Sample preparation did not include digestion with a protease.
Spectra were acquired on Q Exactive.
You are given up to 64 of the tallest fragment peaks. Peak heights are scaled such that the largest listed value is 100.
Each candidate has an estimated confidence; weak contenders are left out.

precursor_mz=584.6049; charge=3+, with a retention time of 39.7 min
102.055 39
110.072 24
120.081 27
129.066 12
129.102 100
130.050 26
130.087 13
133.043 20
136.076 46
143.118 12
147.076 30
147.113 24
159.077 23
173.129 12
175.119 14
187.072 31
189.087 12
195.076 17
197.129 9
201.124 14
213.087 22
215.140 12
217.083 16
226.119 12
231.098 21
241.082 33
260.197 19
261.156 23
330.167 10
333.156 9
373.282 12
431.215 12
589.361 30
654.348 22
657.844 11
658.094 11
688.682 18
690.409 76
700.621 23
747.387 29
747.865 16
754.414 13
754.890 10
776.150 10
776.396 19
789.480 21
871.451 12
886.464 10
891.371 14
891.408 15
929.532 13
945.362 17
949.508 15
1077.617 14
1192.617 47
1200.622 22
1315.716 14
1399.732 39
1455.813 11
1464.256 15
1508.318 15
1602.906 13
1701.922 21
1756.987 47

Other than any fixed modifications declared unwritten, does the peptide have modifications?
Yes. Mods: carbamidomethylation on C8.

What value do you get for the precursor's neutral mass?
It is 1750.793 Da, since (m/z − 1.00728) × 3 gives that value.

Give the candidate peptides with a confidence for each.
EEGEDDKC[Carbamidomethyl]VTSELLK (prob. 99%)

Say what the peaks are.
| m/z | ion |
|---|---|
| 129.102 | y1-H2O+ |
| 690.409 | y6+ |
| 1192.617 | y10+ |
| 102.055 | a1+ |
| 241.082 | b2-H2O+ |
| 589.361 | y5+ |
| 147.113 | y1+ |
| 789.480 | y7+ |
| 231.098 | a2+ |
| 133.043 | imm C(cam) |
| 260.197 | y2+ |
| 949.508 | y8+ |
| 1077.617 | y9+ |
| 130.087 | y1-NH3+ |
| 373.282 | y3+ |
| 431.215 | int TSEL |
| 330.167 | int SEL |

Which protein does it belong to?
Eukaryotic translation initiation factor 3 subunit G (Eif3g, Q9Z1D1), residues 18 to 32.

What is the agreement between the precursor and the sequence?
Expected m/z 584.6050; deviation -0.1 ppm.

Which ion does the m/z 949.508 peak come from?
m/z 949.508 is y8+: the last 8 residues (CVTSELLK), charge 1+.

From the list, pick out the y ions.
y1, y2, y3, y5, y6, y7, y8, y9 and y10.